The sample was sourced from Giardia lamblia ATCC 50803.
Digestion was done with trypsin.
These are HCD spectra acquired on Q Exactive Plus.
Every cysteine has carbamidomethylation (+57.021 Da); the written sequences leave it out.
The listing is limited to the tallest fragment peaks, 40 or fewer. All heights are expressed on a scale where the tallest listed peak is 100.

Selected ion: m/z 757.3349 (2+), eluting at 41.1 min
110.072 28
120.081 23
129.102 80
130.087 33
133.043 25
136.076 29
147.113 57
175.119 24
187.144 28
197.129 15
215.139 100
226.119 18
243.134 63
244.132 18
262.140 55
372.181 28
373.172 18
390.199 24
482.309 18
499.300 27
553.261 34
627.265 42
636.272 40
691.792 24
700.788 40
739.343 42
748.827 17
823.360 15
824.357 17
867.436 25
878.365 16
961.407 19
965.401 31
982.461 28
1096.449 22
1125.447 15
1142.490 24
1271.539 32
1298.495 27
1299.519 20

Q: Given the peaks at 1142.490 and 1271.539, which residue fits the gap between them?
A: The spacing comes out at 129.049. That corresponds to glutamate (E), residue mass 129.043.

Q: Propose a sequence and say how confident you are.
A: LEECDKWYQDK
Estimated probability: 0.99

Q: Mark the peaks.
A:
* 129.10 = y1-H2O
* 130.09 = y1-NH3
* 133.04 = C(cam) immonium
* 136.08 = Y immonium
* 147.11 = y1
* 215.14 = a2
* 243.13 = b2
* 244.13 = y2-H2O
* 262.14 = y2
* 372.18 = b3
* 373.17 = y3-NH3
* 390.20 = y3
* 553.26 = y4
* 627.27 = y9-H2O 2+
* 636.27 = y9 2+
* 691.79 = y10-H2O 2+
* 700.79 = y10 2+
* 739.34 = y5
* 748.83 = parent-NH3 2+
* 867.44 = y6
* 961.41 = b7
* 982.46 = y7
* 1142.49 = y8
* 1271.54 = y9

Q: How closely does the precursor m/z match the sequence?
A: From the calculated m/z, 757.3350, an error of -0.2 ppm follows.

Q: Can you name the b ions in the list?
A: b2, b3 and b7.